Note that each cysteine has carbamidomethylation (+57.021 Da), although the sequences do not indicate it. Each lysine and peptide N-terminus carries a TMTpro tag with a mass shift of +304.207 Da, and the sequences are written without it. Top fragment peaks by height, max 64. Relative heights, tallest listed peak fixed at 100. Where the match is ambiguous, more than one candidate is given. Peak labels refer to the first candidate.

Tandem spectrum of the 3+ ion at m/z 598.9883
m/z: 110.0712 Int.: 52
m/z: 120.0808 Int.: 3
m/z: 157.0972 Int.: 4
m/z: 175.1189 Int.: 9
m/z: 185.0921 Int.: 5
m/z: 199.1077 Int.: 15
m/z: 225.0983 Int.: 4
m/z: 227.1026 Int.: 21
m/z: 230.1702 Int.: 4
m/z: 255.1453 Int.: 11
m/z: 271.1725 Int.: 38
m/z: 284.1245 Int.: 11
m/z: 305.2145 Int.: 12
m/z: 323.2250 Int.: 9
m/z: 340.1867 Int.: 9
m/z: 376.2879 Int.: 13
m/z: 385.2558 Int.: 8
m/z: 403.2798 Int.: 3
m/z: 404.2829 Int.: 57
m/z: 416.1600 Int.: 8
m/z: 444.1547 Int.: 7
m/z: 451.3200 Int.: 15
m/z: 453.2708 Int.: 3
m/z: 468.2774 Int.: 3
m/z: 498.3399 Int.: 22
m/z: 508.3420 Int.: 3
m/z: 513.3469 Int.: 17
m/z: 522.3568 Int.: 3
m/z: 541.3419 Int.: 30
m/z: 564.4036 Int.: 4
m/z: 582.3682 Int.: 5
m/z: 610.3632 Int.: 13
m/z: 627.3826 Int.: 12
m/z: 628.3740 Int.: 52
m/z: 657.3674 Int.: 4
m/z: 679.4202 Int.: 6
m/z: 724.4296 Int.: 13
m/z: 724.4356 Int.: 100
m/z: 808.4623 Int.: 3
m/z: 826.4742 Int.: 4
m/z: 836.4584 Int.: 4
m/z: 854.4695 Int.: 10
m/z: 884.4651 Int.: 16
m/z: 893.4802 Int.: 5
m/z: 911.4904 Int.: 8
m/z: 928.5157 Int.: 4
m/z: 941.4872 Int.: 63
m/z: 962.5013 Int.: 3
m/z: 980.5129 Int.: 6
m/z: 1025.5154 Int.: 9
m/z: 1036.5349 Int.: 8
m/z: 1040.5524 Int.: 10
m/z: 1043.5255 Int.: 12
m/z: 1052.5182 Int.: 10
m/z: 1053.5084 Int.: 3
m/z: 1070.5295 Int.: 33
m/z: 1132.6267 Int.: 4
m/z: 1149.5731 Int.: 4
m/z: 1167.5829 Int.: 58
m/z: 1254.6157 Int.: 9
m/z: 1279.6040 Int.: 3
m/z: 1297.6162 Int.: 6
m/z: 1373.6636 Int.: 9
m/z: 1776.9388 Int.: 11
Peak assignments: 175.1189: y1 +R, 385.2558: y3 +LP, 498.3399: y4 +I, 627.3826: y5 +E, 724.4356: y6 +P, 884.4651: y7 +C, 941.4872: y8 +G, 1070.5295: y9 +E, 1167.5829: y10 +P, 1254.6157: y11 +S, 404.2829: b1 +V, 541.3419: b2 +H, 271.1725: b2++, 628.3740: b3 +S, 854.4695: b5 +PE, 911.4904: b6 +G, 1297.6162: b9 +CPE, 255.1453: y2-NH3, 1052.5182: y9-H2O, 1149.5731: y10-H2O, 1373.6636: y12-H2O, 610.3632: b3-H2O, 836.4584: b5-H2O, 893.4802: b6-H2O, 1053.5084: b7-H2O, 1279.6040: b9-H2O, 376.2879: a1, 513.3469: a2, 826.4742: a5, 157.0972: int SP-CO, 185.0921: int SP, 199.1077: int PE-CO, 225.0983: int HS, 227.1026: int PE, 284.1245: int PEG, 340.1867: int PEI, 444.1547: int PEGC, 453.2708: int PEIL, 110.0712: Imm-H, 305.2145: tag ion
Leading candidate: VHSPEGCPEILPR, 99%
Modified residues: only the fixed ones | Calculated mass: 1793.9419 Da | Precursor mass error: +0.7 ppm | Share of listed intensity explained: 83% | Backbone bonds with an ion: 11 of 12 | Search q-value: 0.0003 | Protein match: Plexin-A3 (Plxna3, D3ZPX4)

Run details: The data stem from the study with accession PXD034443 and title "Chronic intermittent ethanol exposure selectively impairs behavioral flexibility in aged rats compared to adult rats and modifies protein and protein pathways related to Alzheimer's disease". The sample was taken from Rattus norvegicus. Experimental condition: material: hippocampus; time: young adult (8 weeks old at start); tmt mix: ethanol gavage and water gavage rats; fraction: 19. Protease: trypsin. Analysis was carried out on Q Exactive HF.